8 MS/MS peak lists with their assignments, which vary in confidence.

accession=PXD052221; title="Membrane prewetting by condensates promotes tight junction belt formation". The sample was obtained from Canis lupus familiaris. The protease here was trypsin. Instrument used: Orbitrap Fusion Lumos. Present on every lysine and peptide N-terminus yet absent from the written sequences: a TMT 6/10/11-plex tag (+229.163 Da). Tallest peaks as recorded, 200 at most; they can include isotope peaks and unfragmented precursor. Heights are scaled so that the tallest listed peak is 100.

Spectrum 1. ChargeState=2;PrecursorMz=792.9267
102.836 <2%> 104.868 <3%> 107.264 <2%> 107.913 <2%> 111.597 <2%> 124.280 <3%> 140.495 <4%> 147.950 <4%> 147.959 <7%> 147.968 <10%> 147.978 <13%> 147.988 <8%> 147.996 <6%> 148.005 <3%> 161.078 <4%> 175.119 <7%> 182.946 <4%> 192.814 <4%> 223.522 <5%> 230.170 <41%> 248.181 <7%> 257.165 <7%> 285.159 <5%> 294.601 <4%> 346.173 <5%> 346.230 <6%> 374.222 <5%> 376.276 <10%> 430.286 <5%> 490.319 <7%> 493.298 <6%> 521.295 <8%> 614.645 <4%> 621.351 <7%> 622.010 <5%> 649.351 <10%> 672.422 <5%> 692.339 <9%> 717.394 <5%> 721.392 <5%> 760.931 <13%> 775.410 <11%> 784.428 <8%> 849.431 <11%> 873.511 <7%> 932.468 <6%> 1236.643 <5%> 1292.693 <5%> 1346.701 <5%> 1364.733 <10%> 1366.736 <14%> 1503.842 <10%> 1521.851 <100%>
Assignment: GSFQAEM(+15.99)VNK (0.80)
Assigned peaks: 376.28 is y1, 490.32 is y2, 374.22 is b2, 521.30 is b3, 649.35 is b4, 849.43 is b6, 672.42 is y4-CH4SO, 932.47 is b7-CH4SO, 346.23 is a2, 493.30 is a3, 760.93 is parent-CH4SO^2, 230.17 is whole tag

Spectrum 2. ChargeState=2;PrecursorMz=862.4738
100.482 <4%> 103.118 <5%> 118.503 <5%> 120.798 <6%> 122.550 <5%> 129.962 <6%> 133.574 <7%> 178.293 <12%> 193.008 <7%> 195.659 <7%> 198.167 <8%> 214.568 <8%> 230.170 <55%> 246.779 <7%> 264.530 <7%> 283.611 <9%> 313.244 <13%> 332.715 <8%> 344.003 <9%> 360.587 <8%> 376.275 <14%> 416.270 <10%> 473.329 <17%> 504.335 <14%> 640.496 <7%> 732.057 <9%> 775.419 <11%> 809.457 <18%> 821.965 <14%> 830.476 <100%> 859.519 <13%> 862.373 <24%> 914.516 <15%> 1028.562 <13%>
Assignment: no reliable match

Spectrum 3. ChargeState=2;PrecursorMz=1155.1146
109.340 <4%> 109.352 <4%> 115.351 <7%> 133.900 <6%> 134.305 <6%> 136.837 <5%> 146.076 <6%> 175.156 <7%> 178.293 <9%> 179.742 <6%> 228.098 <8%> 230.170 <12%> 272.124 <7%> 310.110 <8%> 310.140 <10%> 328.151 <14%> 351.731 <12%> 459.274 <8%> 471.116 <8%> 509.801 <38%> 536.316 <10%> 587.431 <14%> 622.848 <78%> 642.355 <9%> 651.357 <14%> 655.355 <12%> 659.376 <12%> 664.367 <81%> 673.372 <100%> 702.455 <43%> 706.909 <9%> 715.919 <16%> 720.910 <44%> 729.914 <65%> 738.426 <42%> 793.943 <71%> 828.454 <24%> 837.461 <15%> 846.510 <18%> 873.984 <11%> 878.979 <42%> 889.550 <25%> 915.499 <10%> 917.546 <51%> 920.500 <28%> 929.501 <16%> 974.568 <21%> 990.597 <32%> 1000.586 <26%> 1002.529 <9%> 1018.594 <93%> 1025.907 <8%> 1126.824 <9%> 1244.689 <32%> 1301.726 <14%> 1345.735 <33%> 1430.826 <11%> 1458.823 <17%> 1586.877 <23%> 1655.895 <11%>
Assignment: KDSGATPETLQSTTAGTSV (0.99)
Theoretical neutral mass: 2308.2164 Da
Explained intensity: 67%
Protein match: Lysine--tRNA ligase (KARS1, A0A8C0S9D2)
Assigned peaks: 587.43 is b1, 702.46 is b2, 846.51 is b4, 917.55 is b5, 1018.59 is b6, 1244.69 is b8, 1345.74 is b9, 673.37 is b9^2, 1458.82 is b10, 729.91 is b10^2, 1586.88 is b11, 793.94 is b11^2, 837.46 is b12^2, 1002.53 is b16^2, 1000.59 is b6-H2O, 664.37 is b9-H2O^2, 720.91 is b10-H2O^2, 1655.90 is b12-H2O, 828.45 is b12-H2O^2, 878.98 is b13-H2O^2, 929.50 is b14-H2O^2, 889.55 is a5, 990.60 is a6, 1430.83 is a10, 310.14 is internal TPE-H2O, 328.15 is internal TPE, 230.17 is whole tag

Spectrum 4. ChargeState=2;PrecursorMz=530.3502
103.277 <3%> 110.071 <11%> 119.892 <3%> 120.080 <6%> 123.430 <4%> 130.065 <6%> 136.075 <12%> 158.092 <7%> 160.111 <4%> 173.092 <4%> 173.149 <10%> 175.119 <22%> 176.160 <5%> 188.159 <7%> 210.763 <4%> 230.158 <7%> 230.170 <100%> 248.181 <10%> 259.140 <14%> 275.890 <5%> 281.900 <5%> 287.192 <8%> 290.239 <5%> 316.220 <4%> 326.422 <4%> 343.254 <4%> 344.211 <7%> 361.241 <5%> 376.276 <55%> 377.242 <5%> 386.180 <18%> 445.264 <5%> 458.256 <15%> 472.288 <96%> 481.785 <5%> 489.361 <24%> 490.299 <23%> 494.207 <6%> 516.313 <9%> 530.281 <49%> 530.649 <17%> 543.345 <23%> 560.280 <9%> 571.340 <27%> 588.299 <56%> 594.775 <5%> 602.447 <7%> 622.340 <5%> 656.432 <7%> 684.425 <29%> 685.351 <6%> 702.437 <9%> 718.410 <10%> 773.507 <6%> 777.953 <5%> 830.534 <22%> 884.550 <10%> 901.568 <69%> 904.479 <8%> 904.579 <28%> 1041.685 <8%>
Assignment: no reliable match

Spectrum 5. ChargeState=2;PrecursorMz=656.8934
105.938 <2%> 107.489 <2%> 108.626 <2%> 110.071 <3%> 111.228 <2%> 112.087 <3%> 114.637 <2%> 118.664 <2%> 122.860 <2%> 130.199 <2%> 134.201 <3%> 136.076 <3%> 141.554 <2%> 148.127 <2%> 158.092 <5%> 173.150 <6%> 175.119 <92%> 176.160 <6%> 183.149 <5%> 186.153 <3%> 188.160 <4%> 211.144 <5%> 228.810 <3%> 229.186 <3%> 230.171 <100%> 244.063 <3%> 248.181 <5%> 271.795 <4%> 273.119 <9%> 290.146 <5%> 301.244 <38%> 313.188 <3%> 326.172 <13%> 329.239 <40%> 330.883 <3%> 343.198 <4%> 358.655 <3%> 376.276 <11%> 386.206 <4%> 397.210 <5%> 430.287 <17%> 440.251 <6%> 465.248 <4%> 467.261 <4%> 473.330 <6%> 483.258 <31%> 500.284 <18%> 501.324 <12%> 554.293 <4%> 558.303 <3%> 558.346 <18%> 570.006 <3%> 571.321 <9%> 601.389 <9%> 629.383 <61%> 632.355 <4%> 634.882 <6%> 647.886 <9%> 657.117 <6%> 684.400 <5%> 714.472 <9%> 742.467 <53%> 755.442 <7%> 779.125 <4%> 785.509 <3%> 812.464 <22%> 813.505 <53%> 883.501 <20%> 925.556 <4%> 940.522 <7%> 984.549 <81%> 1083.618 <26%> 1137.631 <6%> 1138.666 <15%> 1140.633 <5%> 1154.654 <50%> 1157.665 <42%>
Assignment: VTAGALAPLDR (0.90)
Theoretical neutral mass: 1311.7713 Da
Explained intensity: 75%
Assigned peaks: 175.12 is y1, 290.15 is y2, 500.28 is y4, 571.32 is y5, 684.40 is y6, 755.44 is y7, 812.46 is y8, 883.50 is y9, 984.55 is y10, 329.24 is b1, 430.29 is b2, 501.32 is b3, 558.35 is b4, 629.38 is b5, 742.47 is b6, 813.51 is b7, 1138.67 is b10, 158.09 is y1-NH3, 273.12 is y2-NH3, 386.21 is y3-NH3, 483.26 is y4-NH3, 554.29 is y5-NH3, 301.24 is a1, 473.33 is a3, 601.39 is a5, 714.47 is a6, 785.51 is a7, 647.89 is parent-H2O^2, 183.15 is internal PL-CO, 211.14 is internal PL, 313.19 is internal AGAL, 326.17 is internal PLD, 397.21 is internal APLD, 112.09 is immonium R-NH3, 230.17 is whole tag

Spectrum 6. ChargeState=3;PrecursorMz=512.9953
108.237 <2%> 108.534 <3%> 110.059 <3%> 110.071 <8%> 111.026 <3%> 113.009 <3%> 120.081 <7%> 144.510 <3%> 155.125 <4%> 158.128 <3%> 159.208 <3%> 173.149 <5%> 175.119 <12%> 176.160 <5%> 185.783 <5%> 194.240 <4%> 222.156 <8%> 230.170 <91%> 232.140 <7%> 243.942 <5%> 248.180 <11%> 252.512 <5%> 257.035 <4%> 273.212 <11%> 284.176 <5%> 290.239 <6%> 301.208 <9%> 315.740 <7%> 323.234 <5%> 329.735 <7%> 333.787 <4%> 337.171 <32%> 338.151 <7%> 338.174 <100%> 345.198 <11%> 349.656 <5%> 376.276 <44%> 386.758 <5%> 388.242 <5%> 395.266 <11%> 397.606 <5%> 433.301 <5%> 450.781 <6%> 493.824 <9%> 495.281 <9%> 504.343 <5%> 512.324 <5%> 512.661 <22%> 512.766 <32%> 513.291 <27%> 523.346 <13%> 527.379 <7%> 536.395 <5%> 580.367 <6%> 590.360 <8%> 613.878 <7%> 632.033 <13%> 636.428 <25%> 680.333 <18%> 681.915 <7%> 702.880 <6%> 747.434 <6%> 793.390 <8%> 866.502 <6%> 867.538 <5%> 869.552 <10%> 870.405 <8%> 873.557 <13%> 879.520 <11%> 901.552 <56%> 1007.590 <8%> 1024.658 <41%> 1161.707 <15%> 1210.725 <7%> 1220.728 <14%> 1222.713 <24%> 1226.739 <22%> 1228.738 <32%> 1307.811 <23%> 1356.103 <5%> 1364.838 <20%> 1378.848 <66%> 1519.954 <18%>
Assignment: AKNELFK (0.85)
Theoretical neutral mass: 1535.9644 Da
Explained intensity: 27%
Assigned peaks: 376.28 is y1, 523.35 is y2, 636.43 is y3, 879.52 is y5, 301.21 is b1, 329.74 is b2^2, 386.76 is b3^2, 901.55 is b4, 1161.71 is b6, 273.21 is a1, 873.56 is a4, 120.08 is immonium F, 230.17 is whole tag

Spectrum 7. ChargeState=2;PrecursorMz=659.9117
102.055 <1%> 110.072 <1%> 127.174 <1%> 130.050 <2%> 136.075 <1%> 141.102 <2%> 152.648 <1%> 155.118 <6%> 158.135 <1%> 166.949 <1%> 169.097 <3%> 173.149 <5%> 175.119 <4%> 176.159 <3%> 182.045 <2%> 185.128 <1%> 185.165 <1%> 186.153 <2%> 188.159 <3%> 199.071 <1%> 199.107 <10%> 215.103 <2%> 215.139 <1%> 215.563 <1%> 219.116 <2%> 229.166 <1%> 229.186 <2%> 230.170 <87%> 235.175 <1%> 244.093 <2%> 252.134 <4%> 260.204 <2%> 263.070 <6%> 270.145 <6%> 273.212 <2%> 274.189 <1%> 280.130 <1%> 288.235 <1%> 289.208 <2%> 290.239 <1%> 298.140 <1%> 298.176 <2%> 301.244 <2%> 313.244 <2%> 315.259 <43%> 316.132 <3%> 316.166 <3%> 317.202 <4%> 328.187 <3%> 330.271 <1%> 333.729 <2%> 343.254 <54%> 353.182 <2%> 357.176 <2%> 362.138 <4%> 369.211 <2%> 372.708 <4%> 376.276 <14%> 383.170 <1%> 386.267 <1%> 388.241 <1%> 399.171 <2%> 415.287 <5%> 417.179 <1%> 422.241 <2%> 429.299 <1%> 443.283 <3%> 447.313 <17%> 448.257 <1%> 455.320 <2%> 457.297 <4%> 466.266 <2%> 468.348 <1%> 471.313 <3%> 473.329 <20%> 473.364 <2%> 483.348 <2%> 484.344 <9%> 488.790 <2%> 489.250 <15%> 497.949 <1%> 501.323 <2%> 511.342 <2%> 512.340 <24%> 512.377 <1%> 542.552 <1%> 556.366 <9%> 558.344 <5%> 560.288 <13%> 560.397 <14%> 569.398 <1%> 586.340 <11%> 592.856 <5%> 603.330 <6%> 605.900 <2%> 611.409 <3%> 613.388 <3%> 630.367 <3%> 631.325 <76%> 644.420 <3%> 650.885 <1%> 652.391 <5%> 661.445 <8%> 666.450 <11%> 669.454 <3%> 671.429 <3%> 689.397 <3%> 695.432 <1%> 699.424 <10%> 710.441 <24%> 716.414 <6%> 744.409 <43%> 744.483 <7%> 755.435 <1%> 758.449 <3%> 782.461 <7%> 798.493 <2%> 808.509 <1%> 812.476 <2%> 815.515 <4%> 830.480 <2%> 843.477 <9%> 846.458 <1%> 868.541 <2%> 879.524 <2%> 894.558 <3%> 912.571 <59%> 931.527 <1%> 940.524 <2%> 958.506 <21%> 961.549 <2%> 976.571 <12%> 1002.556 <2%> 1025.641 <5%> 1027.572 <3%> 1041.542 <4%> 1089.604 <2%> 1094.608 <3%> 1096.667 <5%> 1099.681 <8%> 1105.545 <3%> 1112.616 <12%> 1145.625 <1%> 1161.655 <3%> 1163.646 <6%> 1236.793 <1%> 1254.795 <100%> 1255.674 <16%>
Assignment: IPAM(+15.99)TIAK (0.70)
Assigned peaks: 376.28 is y1, 447.31 is y2, 560.40 is y3, 879.52 is y6, 976.57 is y7, 488.79 is y7^2, 343.25 is b1, 511.34 is b3, 429.30 is y2-H2O, 644.42 is y4-NH3, 744.48 is y5-CH4SO, 815.52 is y6-CH4SO, 912.57 is y7-CH4SO, 695.43 is b5-CH4SO, 808.51 is b6-CH4SO, 315.26 is a1, 483.35 is a3, 230.17 is whole tag

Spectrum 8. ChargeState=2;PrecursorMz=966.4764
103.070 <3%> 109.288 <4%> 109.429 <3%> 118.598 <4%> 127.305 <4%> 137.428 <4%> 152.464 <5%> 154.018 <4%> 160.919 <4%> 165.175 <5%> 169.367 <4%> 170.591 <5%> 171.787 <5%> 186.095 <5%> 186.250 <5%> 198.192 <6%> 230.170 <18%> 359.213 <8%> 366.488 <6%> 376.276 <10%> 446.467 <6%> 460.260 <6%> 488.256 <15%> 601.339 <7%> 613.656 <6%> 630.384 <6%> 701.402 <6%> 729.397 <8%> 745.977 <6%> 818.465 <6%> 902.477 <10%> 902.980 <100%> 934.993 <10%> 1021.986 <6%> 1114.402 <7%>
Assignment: EEIQM(+15.99)SSM(+15.99)GSNTK (0.80)
Assigned peaks: 376.28 is y1, 359.21 is b1, 488.26 is b2, 601.34 is b3, 729.40 is b4, 460.26 is a2, 701.40 is a4, 230.17 is whole tag